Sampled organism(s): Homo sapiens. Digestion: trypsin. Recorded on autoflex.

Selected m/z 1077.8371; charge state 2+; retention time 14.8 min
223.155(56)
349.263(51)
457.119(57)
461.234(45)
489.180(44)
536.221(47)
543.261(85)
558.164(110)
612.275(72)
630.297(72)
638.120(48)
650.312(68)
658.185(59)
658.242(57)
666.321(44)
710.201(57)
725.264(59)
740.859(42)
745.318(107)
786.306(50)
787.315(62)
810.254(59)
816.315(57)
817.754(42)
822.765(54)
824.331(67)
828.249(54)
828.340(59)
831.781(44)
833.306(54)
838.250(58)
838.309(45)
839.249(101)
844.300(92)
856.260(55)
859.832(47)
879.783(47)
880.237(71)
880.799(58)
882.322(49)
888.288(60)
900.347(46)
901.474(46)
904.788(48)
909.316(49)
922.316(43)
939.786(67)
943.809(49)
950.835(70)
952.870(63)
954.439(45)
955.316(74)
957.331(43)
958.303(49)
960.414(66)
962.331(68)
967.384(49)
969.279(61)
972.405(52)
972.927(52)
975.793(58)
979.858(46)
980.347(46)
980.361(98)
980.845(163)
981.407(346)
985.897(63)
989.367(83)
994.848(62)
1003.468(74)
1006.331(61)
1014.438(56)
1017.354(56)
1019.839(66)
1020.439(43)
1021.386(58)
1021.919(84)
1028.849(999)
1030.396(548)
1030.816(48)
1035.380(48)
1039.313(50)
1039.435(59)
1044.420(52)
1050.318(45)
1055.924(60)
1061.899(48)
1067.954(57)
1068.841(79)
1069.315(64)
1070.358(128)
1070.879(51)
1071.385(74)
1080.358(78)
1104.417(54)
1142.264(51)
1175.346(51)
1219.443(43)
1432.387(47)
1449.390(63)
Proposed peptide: S[Phospho]LDDS[Phospho]EEDDDEDSGHSSR - 90%
Modifications: phosphorylation on S1 and phosphorylation on S5
Elemental formula: C74H113N23O48P2
Calculated mass: 2153.6584 Da
Matched intensity: 20%
Protein: Polycystin-2 (PKD2, Q13563)
Protein positions: 808-825
Protein's organism: Homo sapiens
Neutral mass: 2153.660 Da
Order not fixed by the main ion series: S1-D4, S5-E7, D9-E11, G14-R18
Identified fragments: p-H3PO4++ (1028.85) | y7 (745.32) | y5 (543.26) | y6 (630.30) | p-NH3++ (1069.32) | b7-H3PO4 (838.25) | y10 (1104.42) | y14++ (822.77) | y11 (1219.44)